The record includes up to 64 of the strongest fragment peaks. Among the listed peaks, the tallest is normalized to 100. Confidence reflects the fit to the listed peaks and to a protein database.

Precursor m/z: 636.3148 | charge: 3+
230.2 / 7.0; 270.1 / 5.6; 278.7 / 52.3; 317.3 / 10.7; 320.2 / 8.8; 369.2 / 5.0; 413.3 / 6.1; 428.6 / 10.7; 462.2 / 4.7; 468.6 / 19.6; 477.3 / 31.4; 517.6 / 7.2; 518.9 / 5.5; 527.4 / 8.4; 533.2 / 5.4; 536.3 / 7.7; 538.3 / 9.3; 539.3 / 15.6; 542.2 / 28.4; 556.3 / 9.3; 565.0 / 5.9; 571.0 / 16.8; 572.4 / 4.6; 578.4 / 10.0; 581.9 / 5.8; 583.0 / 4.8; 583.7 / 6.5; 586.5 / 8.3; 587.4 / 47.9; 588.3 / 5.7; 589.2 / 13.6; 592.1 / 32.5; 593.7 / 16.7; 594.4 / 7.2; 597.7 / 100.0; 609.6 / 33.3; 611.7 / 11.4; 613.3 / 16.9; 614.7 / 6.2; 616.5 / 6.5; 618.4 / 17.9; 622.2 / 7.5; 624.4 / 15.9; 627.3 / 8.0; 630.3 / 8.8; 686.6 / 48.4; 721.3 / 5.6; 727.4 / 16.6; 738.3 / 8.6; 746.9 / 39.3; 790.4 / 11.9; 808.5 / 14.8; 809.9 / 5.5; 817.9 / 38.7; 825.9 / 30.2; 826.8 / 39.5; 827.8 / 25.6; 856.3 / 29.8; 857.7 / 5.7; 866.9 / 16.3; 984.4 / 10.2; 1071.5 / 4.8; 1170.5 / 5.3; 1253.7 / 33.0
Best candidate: [+229.1629]-SPQANEQSVT[+79.9663]PQRR
Match probability: 0.99
Modifications: a TMT 6/10/11-plex tag on the N-terminus and phosphorylation on T10 | Calculated mass: 1905.9261 Da | Precursor mass error: -1.8 ppm | Matched intensity: 39% | Backbone bonds with an ion: 11 of 13 | Source protein: Serine/arginine repetitive matrix protein 2 (SRRM2, Q9UQ35) | Location: 857-870 | Taxon: Homo sapiens | Specificity: one end was not made by the enzyme | Residues the ladder does not order: P2-Q3, Q12-R13
Interpreted peaks:
ion	m/z
y3(2+)	230.2
y4(2+)	278.7
b1	317.3
y5-H3PO4(2+)	320.2
y5(2+)	369.2
y7-H3PO4(2+)	413.3
y7(2+)	462.2
y8-H3PO4(2+)	477.3
b8-H2O(2+)	527.4
b8(2+)	536.3
y4-H2O	538.3
y4-NH3	539.3
b3	542.2
y4	556.3
y9-H2O(2+)	581.9
b4	613.3
b10-H3PO4(2+)	627.3
p-H2O(3+)	630.3
b5	727.4
y6-H3PO4 or y12-H2O(2+)	738.3
y13-H3PO4(2+) or y12(2+)	746.9
b13-H3PO4(2+)	817.9
b6	856.3
b13(2+)	866.9
b7	984.4
b8	1071.5
b9	1170.5

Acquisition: Source species: Homo sapiens. Conditions of this sample: strain: HEK293T; material: cells; extract: phosphopeptide enrichment (Fe-NTA); fraction: 3. Protease for the digest: trypsin. Acquisition details: instrument Orbitrap Fusion Lumos, fragmentation CID. Fragment tolerance: 0.5 m/z.